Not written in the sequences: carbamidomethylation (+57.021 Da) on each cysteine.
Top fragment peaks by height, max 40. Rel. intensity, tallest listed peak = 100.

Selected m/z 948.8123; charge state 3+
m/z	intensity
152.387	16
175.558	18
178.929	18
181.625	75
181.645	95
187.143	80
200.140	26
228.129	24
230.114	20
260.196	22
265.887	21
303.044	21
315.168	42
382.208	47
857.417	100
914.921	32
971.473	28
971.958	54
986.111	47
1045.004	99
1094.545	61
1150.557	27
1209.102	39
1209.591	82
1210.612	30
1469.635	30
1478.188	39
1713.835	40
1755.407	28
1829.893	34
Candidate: ISNITQVFIDPDASNPIRESEEEIK
Confidence: 90%
PTMs: none; Formula: C123H198N32O45; Calculated monoisotopic mass: 2843.4189 Da; Error: -1.3 ppm; Share of listed intensity explained: 36%; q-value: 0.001; Protein match: Very long-chain fatty acid transport protein (FAT1, P38225); Taxon: Saccharomyces cerevisiae; Order taken from the database: I1-N3, T5-Q6, P11-E23, I24-K25
Matched peaks:
857.417: y15 2+
1045.004: y18 2+
1094.545: y19 2+
315.168: b3
1713.835: y15
1209.102: y21 2+
914.921: y16 2+
971.473: y17 2+
260.196: y2

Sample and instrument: Sample origin: Saccharomyces cerevisiae. Recorded for this sample: strain: BY4741; material: isolated vacuoles; genotype: wild type; time: stationary phase. Enzymatic digestion was performed using trypsin. MS/MS on Orbitrap Eclipse, fragmentation by HCD.